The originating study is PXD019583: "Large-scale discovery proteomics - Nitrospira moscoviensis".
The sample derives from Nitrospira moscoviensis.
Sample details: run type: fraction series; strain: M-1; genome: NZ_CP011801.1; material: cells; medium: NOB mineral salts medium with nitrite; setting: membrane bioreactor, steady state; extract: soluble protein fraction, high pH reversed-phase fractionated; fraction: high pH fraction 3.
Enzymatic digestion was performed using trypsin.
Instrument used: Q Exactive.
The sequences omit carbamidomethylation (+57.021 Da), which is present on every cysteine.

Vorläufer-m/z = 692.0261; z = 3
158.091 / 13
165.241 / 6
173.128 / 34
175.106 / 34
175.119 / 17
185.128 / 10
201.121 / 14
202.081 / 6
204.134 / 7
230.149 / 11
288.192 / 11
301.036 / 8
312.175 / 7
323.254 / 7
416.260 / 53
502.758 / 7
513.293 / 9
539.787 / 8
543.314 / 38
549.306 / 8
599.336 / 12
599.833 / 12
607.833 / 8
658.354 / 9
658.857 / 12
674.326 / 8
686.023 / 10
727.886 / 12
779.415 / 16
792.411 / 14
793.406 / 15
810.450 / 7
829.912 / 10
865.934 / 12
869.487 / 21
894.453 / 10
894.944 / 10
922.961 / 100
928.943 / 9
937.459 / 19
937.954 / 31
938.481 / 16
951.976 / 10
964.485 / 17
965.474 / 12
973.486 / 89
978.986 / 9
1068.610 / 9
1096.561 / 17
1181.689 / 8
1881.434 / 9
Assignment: KTGGFEQETARPAVADLAGR
Assignment confidence: high
Modified residues: none
Monoisotopic mass: 2073.0603 Da
Precursor error: -1.9 ppm
Bond coverage: 11 of 19
Protein: Alanine--tRNA ligase (alaS, A0A0K2GD80)
Annotated peaks: 158.091 = y_1-NH3; 175.119 = y_1; 185.128 = int LA; 230.149 = b_2; 416.260 = y_4; 513.293 = y_10²⁺; 599.336 = y_12²⁺; 599.833 = y_12²⁺ 13C; 686.023 = precursor-H2O³⁺; 727.886 = y_14²⁺; 792.411 = y_15²⁺; 829.912 = b_16²⁺; 865.934 = y_16²⁺; 869.487 = y_9; 894.453 = y_17²⁺; 922.961 = y_18²⁺; 964.485 = y_19-H2O²⁺; 973.486 = y_19²⁺